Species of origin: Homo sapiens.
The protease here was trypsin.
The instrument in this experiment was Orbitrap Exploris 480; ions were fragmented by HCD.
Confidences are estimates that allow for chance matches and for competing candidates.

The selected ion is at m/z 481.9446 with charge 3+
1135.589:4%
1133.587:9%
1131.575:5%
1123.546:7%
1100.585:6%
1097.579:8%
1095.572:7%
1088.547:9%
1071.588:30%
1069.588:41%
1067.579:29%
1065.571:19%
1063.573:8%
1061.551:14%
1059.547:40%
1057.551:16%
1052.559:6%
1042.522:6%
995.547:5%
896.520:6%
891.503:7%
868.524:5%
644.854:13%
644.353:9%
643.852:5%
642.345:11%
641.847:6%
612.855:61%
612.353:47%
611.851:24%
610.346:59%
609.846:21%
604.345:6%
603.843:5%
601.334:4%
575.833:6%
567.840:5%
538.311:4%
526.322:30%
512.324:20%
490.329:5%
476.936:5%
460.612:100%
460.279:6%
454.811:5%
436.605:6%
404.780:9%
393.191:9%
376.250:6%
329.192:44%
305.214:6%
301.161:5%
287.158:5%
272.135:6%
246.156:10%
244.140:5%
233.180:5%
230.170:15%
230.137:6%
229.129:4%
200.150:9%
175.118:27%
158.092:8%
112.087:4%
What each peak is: 175.12 -> y1 +R | 246.16 -> y2 +A | 393.19 -> y3 +M(+15.99) | 376.25 -> b1 +(+304.21)-A | 404.78 -> b2++ +K(+304.21) | 526.32 -> b4++ +QD | 158.09 -> y1-NH3 | 229.13 -> y2-NH3 | 329.19 -> y3-CH4SO | 460.61 -> p-CH4SO+++ | 112.09 -> immonium R-NH3 | 305.21 -> tag ion
Assignment: (+304.21)-AK(+304.21)QDM(+15.99)AR
P(correct): 90%
Modified residues: a TMTpro tag on the N-terminus, a TMTpro tag on K2 and oxidation on M5
Formula: C48[13C]14H108N14[15N]4O18S
Error: -2.8 ppm
Matched intensity: 28%